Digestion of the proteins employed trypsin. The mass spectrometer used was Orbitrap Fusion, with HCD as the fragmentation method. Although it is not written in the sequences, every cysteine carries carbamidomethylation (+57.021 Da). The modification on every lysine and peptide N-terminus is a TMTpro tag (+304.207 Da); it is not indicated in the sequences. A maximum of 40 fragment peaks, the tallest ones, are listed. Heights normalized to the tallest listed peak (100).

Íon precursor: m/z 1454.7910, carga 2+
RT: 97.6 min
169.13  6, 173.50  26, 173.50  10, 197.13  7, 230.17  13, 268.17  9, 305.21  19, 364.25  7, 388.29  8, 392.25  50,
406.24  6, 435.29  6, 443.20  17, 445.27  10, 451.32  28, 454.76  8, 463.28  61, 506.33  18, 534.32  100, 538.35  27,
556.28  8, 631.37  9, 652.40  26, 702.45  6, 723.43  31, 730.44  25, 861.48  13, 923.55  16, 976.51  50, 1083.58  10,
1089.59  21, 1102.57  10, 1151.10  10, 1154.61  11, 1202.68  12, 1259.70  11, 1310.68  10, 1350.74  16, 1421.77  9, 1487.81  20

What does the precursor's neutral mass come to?
Neutral mass: 2907.567 Da; formula: (m/z − 1.00728) × 2.

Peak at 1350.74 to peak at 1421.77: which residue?
Peak-to-peak difference 71.03; matches alanine (A), residue mass 71.04.

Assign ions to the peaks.
169.13: PV-CO internal; 197.13: PV internal; 268.17: APV internal; 305.21: cleaved tag; 364.25: a1; 392.25: b1; 435.29: a2; 443.20: PVMD internal; 445.27: b2-H2O; 451.32: y1; 463.28: b2; 506.33: a3; 534.32: b3; 538.35: y2; 556.28: PVMDL internal; 631.37: b4; 652.40: y3; 702.45: a5; 723.43: y4; 730.44: b5; 861.48: b6; 923.55: y6; 976.51: b7; 1083.58: y7; 1089.59: b8; 1154.61: y8; 1202.68: b9; 1259.70: b10; 1350.74: y10; 1421.77: y11; 1487.81: b12

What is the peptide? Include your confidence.
SAAPVMDLLGLDAPVACSIANSK - 99%

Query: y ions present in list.
y1, y2, y3, y4, y6, y7, y8, y10 and y11.

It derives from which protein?
Small ArfGAP2 (Smap2, A0A8J8XM71), residues 191 to 213.

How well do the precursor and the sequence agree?
The calculated value is m/z 1454.7920, and the resulting error is -0.7 ppm.

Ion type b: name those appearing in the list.
b1, b2, b3, b4, b5, b6, b7, b8, b9, b10 and b12.